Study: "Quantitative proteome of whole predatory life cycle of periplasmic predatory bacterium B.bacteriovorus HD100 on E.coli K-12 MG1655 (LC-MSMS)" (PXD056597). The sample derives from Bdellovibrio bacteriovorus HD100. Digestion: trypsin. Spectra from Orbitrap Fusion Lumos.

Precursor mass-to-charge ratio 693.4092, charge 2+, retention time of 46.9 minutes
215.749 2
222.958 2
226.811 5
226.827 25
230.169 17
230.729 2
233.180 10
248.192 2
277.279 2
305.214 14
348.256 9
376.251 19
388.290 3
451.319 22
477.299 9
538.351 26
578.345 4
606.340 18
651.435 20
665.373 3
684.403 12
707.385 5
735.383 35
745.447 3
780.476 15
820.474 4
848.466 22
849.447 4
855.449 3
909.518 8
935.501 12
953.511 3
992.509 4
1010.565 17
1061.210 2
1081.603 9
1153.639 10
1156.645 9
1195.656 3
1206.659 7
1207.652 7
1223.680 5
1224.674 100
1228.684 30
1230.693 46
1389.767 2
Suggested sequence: [TMTpro]-ATEELSK[TMTpro] (confidence 99%)
PTMs: a TMTpro tag on the N-terminus and a TMTpro tag on K7
Chemical formula: C48[13C]14H106N10[15N]4O20
Error: -1.5 ppm
Share of listed intensity explained: 46%
Bond coverage: 6 of 6
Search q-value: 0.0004
Source protein: Large Ala/Glu-rich protein (Bd1169, Q6MNR9)
Taxon: Bdellovibrio bacteriovorus
Observed mass: 1384.804 Da
Order taken from the database: none
What each peak is:
ion	m/z
whole tag	305.21
a1	348.26
b1	376.25
y1	451.32
b2	477.30
y2	538.35
a3	578.35
b3	606.34
y3	651.44
parent-H2O++	684.40
a4	707.39
b4	735.38
y4	780.48
a5	820.47
b5	848.47
y5	909.52
b6	935.50
y6	1010.57